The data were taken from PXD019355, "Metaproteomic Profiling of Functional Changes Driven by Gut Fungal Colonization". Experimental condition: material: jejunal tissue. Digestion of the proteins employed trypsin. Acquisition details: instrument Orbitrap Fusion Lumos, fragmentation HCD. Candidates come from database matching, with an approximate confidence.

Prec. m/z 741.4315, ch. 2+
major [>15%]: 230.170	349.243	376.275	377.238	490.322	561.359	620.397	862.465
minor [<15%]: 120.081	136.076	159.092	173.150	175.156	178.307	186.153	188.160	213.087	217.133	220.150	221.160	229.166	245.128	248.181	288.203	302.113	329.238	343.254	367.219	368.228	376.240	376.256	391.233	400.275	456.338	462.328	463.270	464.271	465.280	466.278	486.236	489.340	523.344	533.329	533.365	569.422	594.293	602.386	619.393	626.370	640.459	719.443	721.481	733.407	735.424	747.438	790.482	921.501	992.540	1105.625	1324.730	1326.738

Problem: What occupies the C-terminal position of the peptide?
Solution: Lysine, symbol K.

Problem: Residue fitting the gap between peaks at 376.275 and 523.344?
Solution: A difference of 147.069 is observed; it matches phenylalanine (F), residue mass 147.068.

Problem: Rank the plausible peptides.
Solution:
#1 [+229.1629]-FLAWDPFK[+229.1629] - 0.99

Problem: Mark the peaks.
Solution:
  376.275 y1
  523.344 y2
  620.397 y3
  735.424 y4
  921.501 y5
  992.540 y6
  1105.625 y7
  377.238 b1
  490.322 b2
  561.359 b3
  747.438 b4
  862.465 b5
  602.386 y3-18
  349.243 a1
  462.328 a2
  533.365 a3
  719.443 a4
  213.087 int(DP)
  217.133 int(PF-28)
  245.128 int(PF)
  302.113 int(WD)
  486.236 int(LAWD)
  120.081 imm. F
  159.092 imm. W
  230.170 tag ion